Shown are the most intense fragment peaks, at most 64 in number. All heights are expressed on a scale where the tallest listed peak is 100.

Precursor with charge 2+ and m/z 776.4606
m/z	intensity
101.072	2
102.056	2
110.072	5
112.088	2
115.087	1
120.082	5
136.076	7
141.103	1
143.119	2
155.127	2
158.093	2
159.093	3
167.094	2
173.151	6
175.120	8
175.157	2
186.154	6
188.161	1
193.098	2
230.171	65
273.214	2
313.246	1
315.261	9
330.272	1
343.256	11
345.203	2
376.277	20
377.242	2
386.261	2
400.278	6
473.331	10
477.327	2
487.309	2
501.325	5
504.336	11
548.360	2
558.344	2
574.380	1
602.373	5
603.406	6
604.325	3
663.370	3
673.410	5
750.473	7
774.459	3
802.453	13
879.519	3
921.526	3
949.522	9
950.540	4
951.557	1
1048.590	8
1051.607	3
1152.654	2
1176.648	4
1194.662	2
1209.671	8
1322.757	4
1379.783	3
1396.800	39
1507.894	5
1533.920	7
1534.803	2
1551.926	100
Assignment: (tmt)-LGTTAEFVQK(tmt) (prob. 0.99)
Formula: C65[13C]8H120N14[15N]2O20
Theoretical neutral mass: 1550.9074 Da
Precursor error: -0.5 ppm
Intensity explained: 70%
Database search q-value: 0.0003
Measured neutral mass: 1550.907 Da
Specificity: one end was not made by the enzyme
Annotated peaks:
y1: 376.277
y2: 504.336
y3: 603.406
y4: 750.473
y5: 879.519
y7: 1051.607
y8: 1152.654
y9: 1209.671
b1: 343.256
b2: 400.278
b3: 501.325
b4: 602.373
b5: 673.410
b6: 802.453
b7: 949.522
b8: 1048.590
b9: 1176.648
y2-NH3: 487.309
a1: 315.261
a3: 473.331
a4: 574.380
a6: 774.459
a7: 921.526
p: 1551.926
immonium Q: 101.072
immonium E: 102.056
immonium F: 120.082
tag ion: 230.171

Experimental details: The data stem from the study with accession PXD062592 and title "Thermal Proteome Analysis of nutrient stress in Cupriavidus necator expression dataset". The origin of the sample is Cupriavidus necator H16. Conditions of this sample: strain: H16; material: cells. The protein sample was treated with trypsin for digestion. Spectra from Q Exactive. Charge deconvolution was applied to those fragments whose charge was readable.